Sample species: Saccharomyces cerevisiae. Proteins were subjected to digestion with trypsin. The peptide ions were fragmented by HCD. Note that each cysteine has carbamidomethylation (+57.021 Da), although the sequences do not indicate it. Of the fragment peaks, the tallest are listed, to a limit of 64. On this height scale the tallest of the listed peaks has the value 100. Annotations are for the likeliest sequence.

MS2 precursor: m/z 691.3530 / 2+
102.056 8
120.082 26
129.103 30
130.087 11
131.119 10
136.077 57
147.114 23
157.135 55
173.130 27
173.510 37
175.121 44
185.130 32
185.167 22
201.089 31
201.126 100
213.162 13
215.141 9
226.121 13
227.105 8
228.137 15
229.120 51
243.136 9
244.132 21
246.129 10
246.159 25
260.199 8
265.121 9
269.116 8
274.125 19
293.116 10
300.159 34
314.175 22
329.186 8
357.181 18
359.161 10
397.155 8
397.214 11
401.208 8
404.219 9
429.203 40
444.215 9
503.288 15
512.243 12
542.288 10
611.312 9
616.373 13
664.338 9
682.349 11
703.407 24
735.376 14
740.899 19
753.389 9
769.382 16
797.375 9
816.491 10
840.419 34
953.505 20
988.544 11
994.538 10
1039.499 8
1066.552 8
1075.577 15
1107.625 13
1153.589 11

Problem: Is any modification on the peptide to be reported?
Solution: No reportable modification.

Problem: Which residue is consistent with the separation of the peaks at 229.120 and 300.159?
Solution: A gap of 71.039 fits alanine (A), residue mass 71.037.

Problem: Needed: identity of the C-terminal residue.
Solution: That is serine (S).

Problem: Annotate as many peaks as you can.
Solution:
y2+ +YS 269.116
y3+ +K 397.214
y4+ +D 512.243
y5+ +V 611.312
y6+ +A 682.349
y7+ +S 769.382
y8+ +A 840.419
y9+ +I 953.505
y11+ +AE 1153.589
b2+ +DI 229.120
b3+ +A 300.159
b4+ +E 429.203
b5+ +I 542.288
y6-H2O+ 664.338
b8-H2O+ 753.389
a2+ 201.126
a4+ 401.208
int IAE 314.175
int ASAV 329.186
imm(E) 102.056
imm(Y) 136.077

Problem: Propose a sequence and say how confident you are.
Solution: {"DIAEIASAVDKYS": "secure"}

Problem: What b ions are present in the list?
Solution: b2, b3, b4 and b5.

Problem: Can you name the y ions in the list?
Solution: y2, y3, y4, y5, y6, y7, y8, y9 and y11.

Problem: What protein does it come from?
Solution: Homocysteine S-methyltransferase 1 (MHT1, Q12525), residues 312 to 324.

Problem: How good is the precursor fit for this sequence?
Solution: theoretical_mz=691.3459; error=+10.2 ppm.